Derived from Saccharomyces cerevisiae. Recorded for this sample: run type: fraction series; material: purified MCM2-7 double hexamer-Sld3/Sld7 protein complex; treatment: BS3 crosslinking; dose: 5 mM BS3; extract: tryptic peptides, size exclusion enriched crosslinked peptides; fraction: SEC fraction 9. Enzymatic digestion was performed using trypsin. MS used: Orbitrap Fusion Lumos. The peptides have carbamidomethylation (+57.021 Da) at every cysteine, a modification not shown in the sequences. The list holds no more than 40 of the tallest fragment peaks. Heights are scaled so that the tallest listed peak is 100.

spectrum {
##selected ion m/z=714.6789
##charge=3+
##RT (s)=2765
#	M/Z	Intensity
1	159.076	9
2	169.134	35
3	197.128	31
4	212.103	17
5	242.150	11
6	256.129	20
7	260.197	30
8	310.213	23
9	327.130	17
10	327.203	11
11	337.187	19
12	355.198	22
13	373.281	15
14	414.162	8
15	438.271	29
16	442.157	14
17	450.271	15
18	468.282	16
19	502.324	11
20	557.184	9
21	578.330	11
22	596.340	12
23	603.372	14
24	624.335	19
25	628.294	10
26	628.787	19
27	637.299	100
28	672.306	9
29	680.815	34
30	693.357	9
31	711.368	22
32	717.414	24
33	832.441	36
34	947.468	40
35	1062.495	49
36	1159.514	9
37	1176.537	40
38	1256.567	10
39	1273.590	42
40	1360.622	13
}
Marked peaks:
b2 159.08
internal-PV-CO 169.13
internal-PV 197.13
internal-PN 212.10
internal-LQ 242.15
b3 256.13
y2 260.20
internal-PVL 310.21
internal-PND 327.13
a4 327.20
b4-H2O 337.19
b4 355.20
y3 373.28
internal-SPND 414.16
internal-PVLQ 438.27
internal-PNDD 442.16
b5-H2O 450.27
b5 468.28
y4 502.32
internal-PNDDD 557.18
b6-H2O 578.33
b6 596.34
y5 603.37
internal-PVLQGE 624.34
y11-H2O 2+ 628.29
y11-NH3 2+ 628.79
y11 2+ 637.30
y12-NH3 2+ 672.31
y12 2+ 680.82
y6 717.41
y7 832.44
y8 947.47
y9 1062.50
y10-NH3 1159.51
y10 1176.54
y11-NH3 1256.57
y11 1273.59
y12 1360.62
Suggested sequence: SAPVLQGESPNDDDNTEIIK (prob. 0.99)
Chemical formula: C89H144N24O37
Calculated mass: 2141.0124 Da
Backbone bonds with an ion: 16 of 19
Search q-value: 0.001
Protein: Minichromosome maintenance protein 5 (MCM5, P29496)
Neutral mass: 2141.015 Da